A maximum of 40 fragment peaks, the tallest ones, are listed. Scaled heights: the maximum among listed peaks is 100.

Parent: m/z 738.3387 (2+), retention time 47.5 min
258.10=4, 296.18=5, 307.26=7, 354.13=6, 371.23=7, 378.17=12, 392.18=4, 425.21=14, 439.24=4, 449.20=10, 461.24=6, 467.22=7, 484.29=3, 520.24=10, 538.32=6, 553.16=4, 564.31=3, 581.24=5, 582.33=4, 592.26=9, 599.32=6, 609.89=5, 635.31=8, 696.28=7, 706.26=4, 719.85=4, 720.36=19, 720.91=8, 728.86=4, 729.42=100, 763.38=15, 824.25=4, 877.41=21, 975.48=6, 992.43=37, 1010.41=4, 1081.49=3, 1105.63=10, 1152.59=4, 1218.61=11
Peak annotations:
ion	m/z
b2	258.10
y2	307.26
b3-NH3	354.13
b3	371.23
y3	378.17
y9^2	439.24
y4	449.20
b4-NH3	467.22
b4	484.29
y5	520.24
b5-H2O	581.24
b5	599.32
y12^2	609.89
y6	635.31
b6-NH3	696.28
y7	706.26
parent-H2O^2	729.42
y8	763.38
y9	877.41
y10-NH3	975.48
y10	992.43
b10-NH3	1010.41
b11-NH3	1081.49
y11	1105.63
b12-NH3	1152.59
y12	1218.61
ID: QELLDNGADAAAC[+57.0215]K
Chance of being right: 0.99
Calculated monoisotopic mass: 1474.6722 Da; Share of listed intensity explained: 77%; Bond coverage: 11 of 13; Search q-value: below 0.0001; Organism: Prymnesium parvum; Residues whose order the peaks leave open: Q1-E2, C13-K14

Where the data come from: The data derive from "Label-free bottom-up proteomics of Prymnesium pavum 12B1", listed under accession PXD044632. Sample origin: Prymnesium parvum. Sample conditions: strain: 12B1; material: lyophilized cell pellet; extract: tryptic peptides (urea/SDS lysate). Protease: trypsin. Spectra were acquired by CID fragmentation; the instrument was Orbitrap Fusion. Fragment tolerance: 0.5 m/z.